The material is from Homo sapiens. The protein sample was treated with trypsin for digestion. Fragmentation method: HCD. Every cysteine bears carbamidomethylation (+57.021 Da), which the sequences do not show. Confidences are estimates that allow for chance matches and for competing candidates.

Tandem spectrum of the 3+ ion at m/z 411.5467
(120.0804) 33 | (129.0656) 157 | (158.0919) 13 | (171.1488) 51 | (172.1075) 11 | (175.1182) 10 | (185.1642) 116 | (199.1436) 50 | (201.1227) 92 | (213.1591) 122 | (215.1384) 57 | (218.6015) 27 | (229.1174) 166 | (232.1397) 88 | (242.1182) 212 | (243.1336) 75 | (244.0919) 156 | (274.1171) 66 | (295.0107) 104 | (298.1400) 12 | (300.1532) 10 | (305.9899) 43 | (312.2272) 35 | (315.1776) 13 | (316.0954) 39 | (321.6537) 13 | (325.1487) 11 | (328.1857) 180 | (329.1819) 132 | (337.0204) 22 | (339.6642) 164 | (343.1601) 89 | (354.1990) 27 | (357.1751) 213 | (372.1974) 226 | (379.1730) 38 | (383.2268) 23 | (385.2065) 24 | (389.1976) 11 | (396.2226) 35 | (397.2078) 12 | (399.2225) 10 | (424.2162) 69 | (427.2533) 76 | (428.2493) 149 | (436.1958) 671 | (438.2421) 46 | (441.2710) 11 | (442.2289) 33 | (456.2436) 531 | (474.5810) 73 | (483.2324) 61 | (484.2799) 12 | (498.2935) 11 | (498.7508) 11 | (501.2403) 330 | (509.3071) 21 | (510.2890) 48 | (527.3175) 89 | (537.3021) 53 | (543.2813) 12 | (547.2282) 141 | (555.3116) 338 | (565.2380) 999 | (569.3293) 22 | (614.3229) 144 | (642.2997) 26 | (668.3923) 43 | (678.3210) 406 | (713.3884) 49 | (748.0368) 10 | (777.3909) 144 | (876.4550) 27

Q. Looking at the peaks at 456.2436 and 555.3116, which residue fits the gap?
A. The gap amounts to 99.0680; the matching residue is valine (V) at residue mass 99.0684.

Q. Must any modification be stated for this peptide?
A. Yes. The peptide carries the following: oxidation on M10.

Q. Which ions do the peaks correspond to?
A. {"175.1182": "y1", "232.1397": "y2", "379.1730": "y3", "436.1958": "y4", "218.6015": "y4(2+)", "565.2380": "y5", "678.3210": "y6", "339.6642": "y6(2+)", "777.3909": "y7", "389.1976": "y7(2+)", "876.4550": "y8", "129.0656": "b2", "244.0919": "b3", "357.1751": "b4", "456.2436": "b5", "555.3116": "b6", "668.3923": "b7", "158.0919": "y1-NH3", "315.1776": "y3-CH4SO", "372.1974": "y4-CH4SO", "501.2403": "y5-CH4SO", "547.2282": "y5-H2O", "274.1171": "y5-H2O(2+)", "614.3229": "y6-CH4SO", "713.3884": "y7-CH4SO", "537.3021": "b6-H2O", "329.1819": "a4", "428.2493": "a5", "527.3175": "a6", "171.1488": "int(VV-CO)", "185.1642": "int(LV-CO)", "199.1436": "int(VV)", "201.1227": "int(DL-CO)", "213.1591": "int(LV)", "215.1384": "int(IE-CO)", "229.1174": "int(DL)", "243.1336": "int(IE)", "300.1532": "int(ADL)", "312.2272": "int(LVV)", "328.1857": "int(DLV)", "399.2225": "int(ADLV)", "427.2533": "int(DLVV)", "441.2710": "int(VVIE)"}

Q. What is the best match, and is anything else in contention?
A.
- GADLVVIEGM[+15.9949]GR [99%]

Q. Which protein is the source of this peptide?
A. 4'-phosphopantetheine phosphatase (PANK4, Q9NVE7), residues 717 to 728.

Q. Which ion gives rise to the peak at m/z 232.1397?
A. m/z 232.1397: y2, the last 2 residues (GR), charge 1+.

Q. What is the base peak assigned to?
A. The m/z 565.2380 peak is y5, meaning the last 5 residues (EGMGR), charge 1+.

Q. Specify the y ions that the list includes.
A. y1, y2, y3, y4, y5, y6, y7 and y8.